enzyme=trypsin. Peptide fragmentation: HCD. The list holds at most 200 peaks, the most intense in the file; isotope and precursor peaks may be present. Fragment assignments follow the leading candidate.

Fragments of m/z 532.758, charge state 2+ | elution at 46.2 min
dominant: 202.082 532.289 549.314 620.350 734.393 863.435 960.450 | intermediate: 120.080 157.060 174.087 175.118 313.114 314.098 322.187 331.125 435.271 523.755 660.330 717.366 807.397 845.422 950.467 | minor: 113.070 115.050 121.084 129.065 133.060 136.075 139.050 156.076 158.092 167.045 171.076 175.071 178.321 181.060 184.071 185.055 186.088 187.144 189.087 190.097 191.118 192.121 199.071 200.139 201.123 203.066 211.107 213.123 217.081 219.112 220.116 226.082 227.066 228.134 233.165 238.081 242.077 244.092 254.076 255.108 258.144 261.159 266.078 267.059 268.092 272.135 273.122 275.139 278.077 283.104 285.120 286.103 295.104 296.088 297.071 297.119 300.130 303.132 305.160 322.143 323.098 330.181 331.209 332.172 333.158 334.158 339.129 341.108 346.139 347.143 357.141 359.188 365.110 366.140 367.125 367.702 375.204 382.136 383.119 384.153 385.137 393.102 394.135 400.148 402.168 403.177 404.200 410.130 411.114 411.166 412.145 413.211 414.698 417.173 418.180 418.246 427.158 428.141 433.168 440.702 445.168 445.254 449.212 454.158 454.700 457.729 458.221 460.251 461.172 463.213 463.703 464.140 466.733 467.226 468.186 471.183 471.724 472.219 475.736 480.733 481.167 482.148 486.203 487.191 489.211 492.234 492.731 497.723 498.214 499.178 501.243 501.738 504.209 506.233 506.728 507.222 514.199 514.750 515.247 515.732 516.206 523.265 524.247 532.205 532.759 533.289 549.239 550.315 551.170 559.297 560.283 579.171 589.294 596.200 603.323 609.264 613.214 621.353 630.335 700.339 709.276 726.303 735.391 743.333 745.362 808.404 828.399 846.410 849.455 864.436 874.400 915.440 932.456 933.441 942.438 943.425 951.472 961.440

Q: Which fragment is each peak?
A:
175.118 → y1 +R
322.187 → y2 +F
435.271 → y3 +L
549.314 → y4 +N
620.350 → y5 +A
734.393 → y6 +N
367.702 → y6++
863.435 → y7 +E
950.467 → y8 +S
475.736 → y8++
202.082 → b2 +NS
331.125 → b3 +E
445.168 → b4 +N
516.206 → b5 +A
743.333 → b7 +NL
158.092 → y1-NH3
305.160 → y2-NH3
418.246 → y3-NH3
603.323 → y5-NH3
717.366 → y6-NH3
359.188 → y6-NH3++
845.422 → y7-H2O
846.410 → y7-NH3
932.456 → y8-H2O
933.441 → y8-NH3
466.733 → y8-H2O++
467.226 → y8-NH3++
184.071 → b2-H2O
185.055 → b2-NH3
313.114 → b3-H2O
314.098 → b3-NH3
427.158 → b4-H2O
428.141 → b4-NH3
499.178 → b5-NH3
613.214 → b6-NH3
726.303 → b7-NH3
174.087 → a2
303.132 → a3
417.173 → a4
523.755 → precursor-H2O++
524.247 → precursor-NH3++
532.759 → precursor++
186.088 → NA internal
189.087 → SE-CO internal
199.071 → SE-H2O internal
200.139 → NL-CO internal
217.081 → SE internal
226.082 → EN-H2O internal
228.134 → NL internal
233.165 → LF-CO internal
244.092 → EN internal
261.159 → LF internal
300.130 → NAN internal
375.204 → NLF internal
413.211 → NANL internal
120.080 → immonium F
121.084 → immonium F isotope
550.315 → y4 isotope
621.353 → y5 isotope
735.391 → y6 isotope
864.436 → y7 isotope
951.472 → y8 isotope

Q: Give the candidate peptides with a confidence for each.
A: NSENANLFR
Confidence in the match: 99%